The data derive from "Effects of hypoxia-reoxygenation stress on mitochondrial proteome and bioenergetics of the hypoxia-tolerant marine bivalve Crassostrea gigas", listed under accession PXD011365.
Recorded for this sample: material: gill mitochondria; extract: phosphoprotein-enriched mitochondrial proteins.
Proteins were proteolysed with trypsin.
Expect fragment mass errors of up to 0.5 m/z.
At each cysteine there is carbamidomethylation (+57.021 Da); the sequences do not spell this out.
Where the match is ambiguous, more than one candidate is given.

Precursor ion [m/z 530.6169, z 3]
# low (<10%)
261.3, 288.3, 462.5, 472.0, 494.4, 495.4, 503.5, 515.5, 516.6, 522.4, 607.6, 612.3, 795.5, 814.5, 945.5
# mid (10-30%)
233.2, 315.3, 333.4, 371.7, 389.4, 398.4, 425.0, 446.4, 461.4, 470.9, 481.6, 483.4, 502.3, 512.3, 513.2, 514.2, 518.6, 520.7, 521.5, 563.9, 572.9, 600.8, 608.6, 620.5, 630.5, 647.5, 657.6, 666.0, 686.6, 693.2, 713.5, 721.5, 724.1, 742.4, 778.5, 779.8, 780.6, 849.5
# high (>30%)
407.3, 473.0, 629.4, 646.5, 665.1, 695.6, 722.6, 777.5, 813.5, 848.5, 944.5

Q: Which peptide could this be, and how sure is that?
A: {"TVNDQALAMLSLWK": "99%"}

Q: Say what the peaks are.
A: 333.4 y2, 371.7 b7^2+, 389.4 y6^2+, 398.4 b8-H2O^2+, 407.3 b8^2+, 425.0 y7^2+, 446.4 y3, 473.0 b9^2+, 481.6 y8^2+, 572.9 b11^2+, 612.3 b6-NH3, 620.5 b12-H2O^2+, 629.4 b12^2+ or b6, 646.5 y5, 647.5 y5 13C, 695.6 y12^2+, 722.6 b13^2+, 742.4 b7, 777.5 y6, 778.5 y6 13C, 795.5 b8-H2O, 813.5 b8, 814.5 b8 13C, 848.5 y7, 849.5 y7 13C, 944.5 b9, 945.5 b9 13C

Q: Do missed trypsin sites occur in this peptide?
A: Missed sites: 0.

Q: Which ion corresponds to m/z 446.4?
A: The peak at m/z 446.4 belongs to y3, i.e. the last 3 residues (LWK), charge 1+.